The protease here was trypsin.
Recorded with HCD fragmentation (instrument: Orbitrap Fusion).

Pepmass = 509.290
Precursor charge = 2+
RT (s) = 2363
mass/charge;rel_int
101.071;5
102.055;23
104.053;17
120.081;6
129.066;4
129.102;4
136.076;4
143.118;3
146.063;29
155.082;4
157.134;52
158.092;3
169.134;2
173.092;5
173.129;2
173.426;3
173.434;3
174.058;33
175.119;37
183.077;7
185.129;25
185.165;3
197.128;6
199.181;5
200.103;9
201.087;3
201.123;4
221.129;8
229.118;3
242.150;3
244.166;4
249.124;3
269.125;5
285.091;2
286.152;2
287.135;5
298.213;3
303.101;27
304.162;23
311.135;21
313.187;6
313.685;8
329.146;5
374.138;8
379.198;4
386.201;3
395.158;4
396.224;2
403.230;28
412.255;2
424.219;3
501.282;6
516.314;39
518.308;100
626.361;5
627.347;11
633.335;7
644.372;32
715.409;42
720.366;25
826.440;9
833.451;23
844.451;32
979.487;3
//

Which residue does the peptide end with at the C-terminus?
Arginine, written R.

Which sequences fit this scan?
ALLSDPVFR - 99%

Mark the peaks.
518.308 (y(4)), 157.134 (a(2)), 175.119 (y(1)), 185.129 (b(2)), 720.366 (y(6)), 833.451 (y(7)), 633.335 (y(5)), 501.282 (y(4)-NH3), 120.081 (Imm-F), 158.092 (y(1)-NH3), 298.213 (b(3))